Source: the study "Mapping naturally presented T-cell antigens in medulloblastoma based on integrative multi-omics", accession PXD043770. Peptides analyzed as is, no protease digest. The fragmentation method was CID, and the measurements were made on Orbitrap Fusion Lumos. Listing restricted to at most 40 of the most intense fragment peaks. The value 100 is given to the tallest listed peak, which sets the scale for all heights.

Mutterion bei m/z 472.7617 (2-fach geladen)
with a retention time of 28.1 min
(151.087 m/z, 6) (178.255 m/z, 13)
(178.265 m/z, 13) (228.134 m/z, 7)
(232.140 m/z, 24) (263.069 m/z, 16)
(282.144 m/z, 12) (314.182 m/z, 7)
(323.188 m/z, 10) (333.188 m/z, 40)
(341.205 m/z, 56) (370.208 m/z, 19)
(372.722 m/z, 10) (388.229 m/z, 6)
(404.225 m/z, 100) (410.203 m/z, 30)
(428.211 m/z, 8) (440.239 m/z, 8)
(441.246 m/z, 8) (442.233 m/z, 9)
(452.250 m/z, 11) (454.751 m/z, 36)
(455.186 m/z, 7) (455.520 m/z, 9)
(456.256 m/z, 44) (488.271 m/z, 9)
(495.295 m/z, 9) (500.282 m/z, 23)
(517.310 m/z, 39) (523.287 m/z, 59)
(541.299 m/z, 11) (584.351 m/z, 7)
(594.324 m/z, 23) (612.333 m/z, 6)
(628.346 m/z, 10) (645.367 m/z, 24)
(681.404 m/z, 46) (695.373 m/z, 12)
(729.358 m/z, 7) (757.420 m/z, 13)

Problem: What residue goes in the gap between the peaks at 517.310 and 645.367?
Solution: Peak-to-peak difference 128.057; matches glutamine (Q), residue mass 128.059.

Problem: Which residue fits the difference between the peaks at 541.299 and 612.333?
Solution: The step is 71.034; alanine (A) has residue mass 71.037 and matches it.

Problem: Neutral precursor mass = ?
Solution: 943.509 Da, where the mass equals 2 times (m/z − 1.00728).

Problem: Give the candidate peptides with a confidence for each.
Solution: EAVQIATGR
Posterior probability: 99%

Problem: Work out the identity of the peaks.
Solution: 228.134: VQ internal; 232.140: y2; 282.144: b3-H2O; 314.182: y6-H2O++; 323.188: y6++; 333.188: y3; 372.722: y7++; 404.225: y4; 410.203: b4-H2O; 428.211: b4; 500.282: y5-NH3; 517.310: y5; 523.287: b5-H2O; 541.299: b5; 594.324: b6-H2O; 612.333: b6; 628.346: y6-NH3; 645.367: y6; 695.373: b7-H2O

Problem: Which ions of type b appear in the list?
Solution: b4, b5 and b6.